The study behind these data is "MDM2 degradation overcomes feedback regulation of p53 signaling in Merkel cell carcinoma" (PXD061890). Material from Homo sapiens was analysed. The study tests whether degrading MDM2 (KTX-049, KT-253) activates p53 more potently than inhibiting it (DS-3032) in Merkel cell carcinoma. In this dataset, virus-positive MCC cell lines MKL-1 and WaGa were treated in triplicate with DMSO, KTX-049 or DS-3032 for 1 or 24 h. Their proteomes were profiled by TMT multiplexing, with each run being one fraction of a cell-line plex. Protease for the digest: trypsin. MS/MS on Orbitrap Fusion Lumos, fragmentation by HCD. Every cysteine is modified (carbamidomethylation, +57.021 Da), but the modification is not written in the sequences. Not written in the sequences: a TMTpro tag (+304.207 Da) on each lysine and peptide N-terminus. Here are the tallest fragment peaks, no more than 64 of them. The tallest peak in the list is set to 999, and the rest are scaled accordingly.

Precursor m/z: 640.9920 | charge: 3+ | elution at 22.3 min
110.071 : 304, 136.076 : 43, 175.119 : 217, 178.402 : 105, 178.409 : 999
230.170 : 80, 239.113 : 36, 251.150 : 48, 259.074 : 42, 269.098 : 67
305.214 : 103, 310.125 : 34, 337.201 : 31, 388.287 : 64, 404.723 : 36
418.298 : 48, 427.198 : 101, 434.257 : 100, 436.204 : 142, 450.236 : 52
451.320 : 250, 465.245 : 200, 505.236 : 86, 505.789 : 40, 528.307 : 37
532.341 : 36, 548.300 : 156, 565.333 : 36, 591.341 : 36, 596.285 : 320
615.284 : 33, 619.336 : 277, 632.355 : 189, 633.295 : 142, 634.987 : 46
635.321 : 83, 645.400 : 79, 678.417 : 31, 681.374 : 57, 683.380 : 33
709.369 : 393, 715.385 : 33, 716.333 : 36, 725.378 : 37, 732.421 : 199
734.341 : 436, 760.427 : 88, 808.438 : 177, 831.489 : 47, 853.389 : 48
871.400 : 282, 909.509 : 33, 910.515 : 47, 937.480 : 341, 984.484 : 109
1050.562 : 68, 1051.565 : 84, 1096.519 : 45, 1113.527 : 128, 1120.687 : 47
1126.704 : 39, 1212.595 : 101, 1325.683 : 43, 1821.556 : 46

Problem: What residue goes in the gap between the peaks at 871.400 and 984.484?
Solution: The peaks are 113.084 apart, matching leucine or isoleucine (L/I) with residue mass 113.084.

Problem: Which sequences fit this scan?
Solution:
1. CMLVELHTQSQDR, probability 99%

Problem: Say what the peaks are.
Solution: 175.119 y1, 505.236 y4, 633.295 y5, 734.341 y6, 871.400 y7, 436.204 y7 2+, 984.484 y8, 1113.527 y9, 1212.595 y10, 1325.683 y11, 465.245 b1, 596.285 b2, 709.369 b3, 808.438 b4, 937.480 b5, 1050.562 b6, 615.284 y5-H2O, 716.333 y6-H2O, 853.389 y7-H2O, 427.198 y7-H2O 2+, 681.374 a3, 634.987 precursor-H2O 3+, 635.321 precursor-NH3 3+, 239.113 internal HT, 251.150 internal LH, 110.071 Imm-H, 305.214 whole tag, 1051.565 b6 isotope